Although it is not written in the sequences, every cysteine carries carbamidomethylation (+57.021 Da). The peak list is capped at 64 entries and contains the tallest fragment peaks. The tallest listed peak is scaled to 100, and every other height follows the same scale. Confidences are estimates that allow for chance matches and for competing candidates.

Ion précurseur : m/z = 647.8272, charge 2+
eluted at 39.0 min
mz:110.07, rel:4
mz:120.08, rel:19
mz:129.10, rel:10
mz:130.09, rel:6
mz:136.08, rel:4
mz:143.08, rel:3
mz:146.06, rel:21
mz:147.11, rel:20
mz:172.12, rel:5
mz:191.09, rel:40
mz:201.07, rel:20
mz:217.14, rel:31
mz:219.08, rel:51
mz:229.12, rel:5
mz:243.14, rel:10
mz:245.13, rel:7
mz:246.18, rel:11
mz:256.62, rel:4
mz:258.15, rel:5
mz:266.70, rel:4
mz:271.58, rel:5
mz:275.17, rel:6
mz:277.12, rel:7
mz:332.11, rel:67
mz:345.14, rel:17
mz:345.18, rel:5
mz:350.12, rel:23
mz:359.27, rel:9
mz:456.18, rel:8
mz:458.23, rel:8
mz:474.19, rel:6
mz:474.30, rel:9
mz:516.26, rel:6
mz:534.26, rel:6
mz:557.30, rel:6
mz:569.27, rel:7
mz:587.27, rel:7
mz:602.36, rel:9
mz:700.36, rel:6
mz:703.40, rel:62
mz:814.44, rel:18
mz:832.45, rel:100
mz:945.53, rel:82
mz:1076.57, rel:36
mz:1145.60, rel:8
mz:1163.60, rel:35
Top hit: MSMLQ[+0.9840]TQDLVK (0.99)
Mods: deamidation on Q5
Error: +6.9 ppm
Intensity explained: 83%
Backbone bonds with an ion: 10 of 10
Source protein: Delta(3,5)-Delta(2,4)-dienoyl-CoA isomerase, mitochondrial (ECH1, Q13011)
Residues: 299-309
Species: Homo sapiens
Order not fixed by the main ion series: none
Annotated peaks:
mz:110.07, rel:4, label:n/a
mz:120.08, rel:19, label:n/a
mz:129.10, rel:10, label:y1-H2O
mz:130.09, rel:6, label:y1-NH3
mz:136.08, rel:4, label:n/a
mz:143.08, rel:3, label:n/a
mz:146.06, rel:21, label:n/a
mz:147.11, rel:20, label:y1
mz:172.12, rel:5, label:n/a
mz:191.09, rel:40, label:a2
mz:201.07, rel:20, label:b2-H2O
mz:217.14, rel:31, label:int. ML-CO
mz:219.08, rel:51, label:b2
mz:229.12, rel:5, label:int. DL
mz:243.14, rel:10, label:int. LQ[+0.9840]
mz:245.13, rel:7, label:int. ML
mz:246.18, rel:11, label:y2
mz:256.62, rel:4, label:n/a
mz:258.15, rel:5, label:n/a
mz:266.70, rel:4, label:n/a
mz:271.58, rel:5, label:n/a
mz:275.17, rel:6, label:n/a
mz:277.12, rel:7, label:n/a
mz:332.11, rel:67, label:b3-H2O
mz:345.14, rel:17, label:int. TQD
mz:345.18, rel:5, label:n/a
mz:350.12, rel:23, label:b3
mz:359.27, rel:9, label:y3
mz:456.18, rel:8, label:n/a
mz:458.23, rel:8, label:int. TQDL
mz:474.19, rel:6, label:int. Q[+0.9840]TQD
mz:474.30, rel:9, label:y4
mz:516.26, rel:6, label:n/a
mz:534.26, rel:6, label:n/a
mz:557.30, rel:6, label:n/a
mz:569.27, rel:7, label:n/a
mz:587.27, rel:7, label:n/a
mz:602.36, rel:9, label:y5
mz:700.36, rel:6, label:n/a
mz:703.40, rel:62, label:y6
mz:814.44, rel:18, label:y7-H2O
mz:832.45, rel:100, label:y7
mz:945.53, rel:82, label:y8
mz:1076.57, rel:36, label:y9
mz:1145.60, rel:8, label:y10-H2O
mz:1163.60, rel:35, label:y10

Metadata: In terms of species, the sample is from Homo sapiens. The experiment used HCD for fragmentation.